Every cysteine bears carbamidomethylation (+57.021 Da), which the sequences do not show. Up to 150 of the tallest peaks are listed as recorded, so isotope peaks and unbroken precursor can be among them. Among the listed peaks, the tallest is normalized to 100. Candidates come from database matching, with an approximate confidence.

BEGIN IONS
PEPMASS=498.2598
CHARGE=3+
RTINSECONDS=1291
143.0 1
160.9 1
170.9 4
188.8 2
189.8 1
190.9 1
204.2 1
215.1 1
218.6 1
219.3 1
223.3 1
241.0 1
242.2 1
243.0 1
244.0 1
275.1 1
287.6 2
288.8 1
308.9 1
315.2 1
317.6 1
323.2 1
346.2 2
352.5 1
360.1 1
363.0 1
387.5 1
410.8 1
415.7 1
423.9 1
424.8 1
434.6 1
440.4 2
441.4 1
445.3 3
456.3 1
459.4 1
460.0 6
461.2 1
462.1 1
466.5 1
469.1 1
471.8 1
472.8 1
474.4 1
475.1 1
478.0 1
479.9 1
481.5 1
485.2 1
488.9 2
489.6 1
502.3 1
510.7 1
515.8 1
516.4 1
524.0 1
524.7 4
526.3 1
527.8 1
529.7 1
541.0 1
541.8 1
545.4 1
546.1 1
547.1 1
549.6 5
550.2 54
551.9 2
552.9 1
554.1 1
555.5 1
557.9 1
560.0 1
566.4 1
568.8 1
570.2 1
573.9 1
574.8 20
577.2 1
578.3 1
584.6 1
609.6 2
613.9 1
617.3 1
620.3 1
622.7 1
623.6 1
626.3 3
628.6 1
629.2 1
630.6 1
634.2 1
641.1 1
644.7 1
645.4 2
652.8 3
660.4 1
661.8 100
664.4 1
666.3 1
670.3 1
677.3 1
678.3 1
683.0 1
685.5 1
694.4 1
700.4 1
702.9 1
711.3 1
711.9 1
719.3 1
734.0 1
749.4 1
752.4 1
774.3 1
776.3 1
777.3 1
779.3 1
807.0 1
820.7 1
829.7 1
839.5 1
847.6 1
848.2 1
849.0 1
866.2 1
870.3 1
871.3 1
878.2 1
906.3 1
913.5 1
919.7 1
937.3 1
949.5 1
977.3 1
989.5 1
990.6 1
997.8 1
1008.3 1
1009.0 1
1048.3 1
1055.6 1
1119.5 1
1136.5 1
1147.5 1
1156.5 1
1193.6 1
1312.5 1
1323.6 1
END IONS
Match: AVADKAYEEAVAAGK, 0.98
Modified residues: none
Chemical formula: C65H105N17O23
Precursor error: +0.4 ppm
Share of listed intensity explained: 45%
Bonds covered: 5 of 14
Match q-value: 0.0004
Interpreted peaks:
ion	m/z
y13++	661.8
b10++	524.7
y12++	626.3
y13-H2O++	652.8
y5+	445.3
y7+	645.4
y4+	346.2

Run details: The sample was sourced from Trichococcus patagoniensis. Conditions of this sample: strain: DSM 18806T; material: cells; treatment: growth at 30 °C; extract: French press lysate, in-gel tryptic digest; fraction: gel slice b. The sample was digested using trypsin. Instrument and fragmentation method: LTQ Orbitrap, CID. Fragment tolerance: 0.5 m/z.